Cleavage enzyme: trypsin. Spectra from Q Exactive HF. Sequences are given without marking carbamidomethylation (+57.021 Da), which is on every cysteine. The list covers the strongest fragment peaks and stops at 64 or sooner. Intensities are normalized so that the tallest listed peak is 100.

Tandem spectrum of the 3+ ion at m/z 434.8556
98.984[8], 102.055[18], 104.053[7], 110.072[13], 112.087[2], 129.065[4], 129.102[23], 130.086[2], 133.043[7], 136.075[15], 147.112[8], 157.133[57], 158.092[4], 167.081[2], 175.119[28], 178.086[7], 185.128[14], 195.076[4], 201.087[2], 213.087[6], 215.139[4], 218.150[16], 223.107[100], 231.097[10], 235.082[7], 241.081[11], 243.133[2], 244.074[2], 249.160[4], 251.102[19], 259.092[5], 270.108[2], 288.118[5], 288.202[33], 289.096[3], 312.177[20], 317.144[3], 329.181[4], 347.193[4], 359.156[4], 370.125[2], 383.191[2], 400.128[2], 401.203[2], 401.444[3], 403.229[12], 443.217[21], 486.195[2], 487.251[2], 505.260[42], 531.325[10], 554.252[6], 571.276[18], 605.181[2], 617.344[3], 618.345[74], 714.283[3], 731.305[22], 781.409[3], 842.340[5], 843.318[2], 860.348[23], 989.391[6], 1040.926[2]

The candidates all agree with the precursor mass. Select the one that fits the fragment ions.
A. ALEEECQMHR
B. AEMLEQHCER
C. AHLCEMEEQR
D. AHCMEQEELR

A = ALEEECQMHR. Matches among the b and y ions: 8 for A, 2 for B, 1 for C and 2 for D.

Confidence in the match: confident, 99%
Annotation:
102.055  imm. E
104.053  imm. M
110.072  imm. H
112.087  imm. R-NH3
133.043  imm. C(cam)
157.133  a2+
158.092  y1-NH3+
175.119  y1+
185.128  b2+
312.177  y2+
443.217  b4+
486.195  y7-H2O++
571.276  y4+
731.305  y5+
842.340  b7-H2O+
843.318  b7-NH3+
860.348  b7+
989.391  y7+
Probably co-isolated: SYIASEAK, 2+, precursor 434.72. Ions: y1+ 147.112, y2+ 218.150, b2+ 251.102, y3+ 347.193, y5+ 505.260, y6+ 618.345, y7+ 781.409